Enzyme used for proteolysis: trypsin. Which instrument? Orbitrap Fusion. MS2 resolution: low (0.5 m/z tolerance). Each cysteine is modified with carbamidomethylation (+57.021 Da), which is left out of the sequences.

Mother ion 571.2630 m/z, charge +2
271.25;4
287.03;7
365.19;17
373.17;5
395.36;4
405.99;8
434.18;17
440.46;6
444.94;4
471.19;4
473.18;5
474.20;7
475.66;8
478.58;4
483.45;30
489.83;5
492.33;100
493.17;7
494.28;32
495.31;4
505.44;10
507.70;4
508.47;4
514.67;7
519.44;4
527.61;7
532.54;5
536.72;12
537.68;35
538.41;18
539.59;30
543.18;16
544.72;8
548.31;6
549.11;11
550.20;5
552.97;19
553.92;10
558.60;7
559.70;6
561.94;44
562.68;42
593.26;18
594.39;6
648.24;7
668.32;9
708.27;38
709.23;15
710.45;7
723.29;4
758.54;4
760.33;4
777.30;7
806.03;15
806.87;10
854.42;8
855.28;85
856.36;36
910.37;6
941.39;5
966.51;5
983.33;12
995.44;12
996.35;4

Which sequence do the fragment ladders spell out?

The precursor has m/z 571.2630 and charge 2+, which gives a neutral mass of 1140.511 Da.

y series read C-terminus first; origin at water plus a proton (19.018):
y(n) 365.19: +346.17 = a gap (could be C(+57.02) + W, in either order)
y(n) 494.28: +129.09 = E
y(n) 593.26: +98.98 = V
y(n) 708.27: +115.01 = D
y(n) 855.28: +147.01 = F
y(n) 983.33: +128.05 = K/Q
Whole peptide (MH+) minus the last y ion: 158.19 = a gap (could be A + S, or G + T, in either order)

b series, reading in from the N-terminus, initial value a proton (1.007):
b(n) 287.03: +286.02 = an unassigned stretch
b(n) 434.18: +147.15 = F
b(n) 549.11: +114.93 = D
b(n) 648.24: +99.13 = V
b(n) 777.30: +129.06 = E
b(n) 995.44: +218.14 = a gap (could be A + F, or A + M(+15.99), or M + S, in either order)
End of the b ladder to MH+ - H2O: 128.07 = K/Q

What the steps support is [158.19 Da](K/Q)FDVE[218.14 Da](K/Q); they leave the rest open.

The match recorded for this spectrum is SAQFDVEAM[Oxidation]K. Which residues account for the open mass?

SA weighs 158.069, for the gap of 158.19.
AM[Oxidation] weighs 218.073, for the gap of 218.14.
Whole peptide: calculated 1140.512 Da, measured 1140.511.

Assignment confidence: confident
Ion assignments: y3+ (365.19); y4+ (494.28); y5+ (593.26); y6+ (708.27); y7+ (855.28); y8+ (983.33); y8++ (492.33); b3+ (287.03); b4+ (434.18); b5+ (549.11); b6+ (648.24); b7+ (777.30); b9+ (995.44); b7-NH3+ (760.33); precursor-H2O++ (561.94); y4+ 13C (495.31); y5+ 13C (594.39); y6+ 13C (709.23); y7+ 13C (856.36); b9+ 13C (996.35)